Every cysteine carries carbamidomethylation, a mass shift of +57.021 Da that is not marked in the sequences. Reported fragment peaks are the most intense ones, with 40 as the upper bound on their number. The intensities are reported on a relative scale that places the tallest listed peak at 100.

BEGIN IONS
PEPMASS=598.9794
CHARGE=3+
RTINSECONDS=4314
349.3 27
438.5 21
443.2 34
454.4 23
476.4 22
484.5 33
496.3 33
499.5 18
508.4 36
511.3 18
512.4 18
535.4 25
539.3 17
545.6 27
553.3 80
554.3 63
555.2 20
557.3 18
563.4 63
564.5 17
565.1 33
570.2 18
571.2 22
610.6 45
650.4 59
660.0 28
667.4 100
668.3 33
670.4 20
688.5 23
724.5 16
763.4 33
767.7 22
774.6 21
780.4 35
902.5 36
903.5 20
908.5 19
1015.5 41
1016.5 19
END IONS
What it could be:
  LSEASSIVDILNGFSSR, confident, 99%
Molecular formula: C77H127N21O28
Matched intensity: 60%
From protein: Retrotransposon hot spot (RHS) protein (TCDM_02054, V5BNA2)
Residues: 409-425
Order not shown by the fragments: L1-S6, V8-D9, S16-R17
Explained peaks: y6 (667.4) | y5 (553.3) | b13^2 (650.4) | y11^2 (610.6) | b10 (1015.5) | b10^2 (508.4) | b9 (902.5) | y7 (780.4) | b11^2 (565.1) | y6 isotope (668.3) | y7-NH3 (763.4) | y4 (496.3) | y3 (349.3) | y5-H2O (535.4) | b7 (688.5) | b15^2 (767.7) | b7-H2O (670.4) | b9 isotope (903.5) | b10 isotope (1016.5) | b6-H2O (557.3) | b10-H2O^2 (499.5)

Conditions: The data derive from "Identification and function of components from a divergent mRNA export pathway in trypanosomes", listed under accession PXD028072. The biological source of the sample is Trypanosoma cruzi Dm28c. The sample: strain: Dm28c; treatment: pull-down bait TcSub2. Digestion: trypsin. Spectra were acquired on LTQ Orbitrap XL ETD. Low-resolution MS/MS; allow 0.5 m/z on fragment masses.